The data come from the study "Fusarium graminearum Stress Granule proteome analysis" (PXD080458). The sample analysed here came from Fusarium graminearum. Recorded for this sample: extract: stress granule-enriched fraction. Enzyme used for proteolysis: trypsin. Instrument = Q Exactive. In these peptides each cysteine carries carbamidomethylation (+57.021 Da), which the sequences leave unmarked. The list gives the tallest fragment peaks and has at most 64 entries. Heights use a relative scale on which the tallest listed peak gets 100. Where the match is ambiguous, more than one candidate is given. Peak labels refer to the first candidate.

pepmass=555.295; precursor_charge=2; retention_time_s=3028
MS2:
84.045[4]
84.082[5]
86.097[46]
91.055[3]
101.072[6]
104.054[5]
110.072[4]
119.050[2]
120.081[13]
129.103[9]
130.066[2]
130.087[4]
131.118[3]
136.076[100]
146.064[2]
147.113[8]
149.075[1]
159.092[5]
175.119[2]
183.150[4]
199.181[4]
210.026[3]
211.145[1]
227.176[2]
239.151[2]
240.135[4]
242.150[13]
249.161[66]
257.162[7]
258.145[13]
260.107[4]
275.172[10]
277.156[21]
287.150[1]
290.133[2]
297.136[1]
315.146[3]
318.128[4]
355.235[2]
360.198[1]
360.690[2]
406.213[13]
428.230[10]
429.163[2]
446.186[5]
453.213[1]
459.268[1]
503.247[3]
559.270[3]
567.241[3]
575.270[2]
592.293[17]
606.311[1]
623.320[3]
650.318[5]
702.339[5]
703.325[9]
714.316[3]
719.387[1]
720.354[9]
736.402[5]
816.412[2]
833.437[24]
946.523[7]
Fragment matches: 136.076 -> Y immonium | 249.161 -> a2+ | 86.097 -> L/I immonium | 833.437 -> y6+ | 277.156 -> b2+ | 592.293 -> y4+ | 242.150 -> int(LQ) | 258.145 -> y2-NH3+ | 406.213 -> y3+ | 275.172 -> y2+ | 428.230 -> int(LQW) | 703.325 -> y5-NH3+ | 129.103 -> y1-H2O+ | 720.354 -> y5+ | 147.113 -> y1+ | 946.523 -> y7+ | 257.162 -> y2-H2O+ | 101.072 -> Q immonium | 84.082 -> K-NH3 immonium | 446.186 -> int(QWM) | 104.054 -> M immonium | 159.092 -> W immonium | 130.087 -> y1-NH3+ | 260.107 -> int(MQ) | 84.045 -> Q-NH3 immonium | 199.181 -> int(LL-CO) | 318.128 -> int(WM) | 315.146 -> int(QW) | 559.270 -> int(LQWM) | 355.235 -> int(LLQ) | 575.270 -> y4-NH3+ | 816.412 -> y6-NH3+ | 290.133 -> int(WM-CO) | 227.176 -> int(LL) | 287.150 -> int(QW-CO)
Leading candidate: YLLQWMQK [0.99]
Modifications: none
Calculated monoisotopic mass: 1108.5739 Da
Intensity explained: 84%
Backbone bonds with an ion: 7 of 7
Precursor neutral mass: 1108.575 Da
Stretches of unproven order: none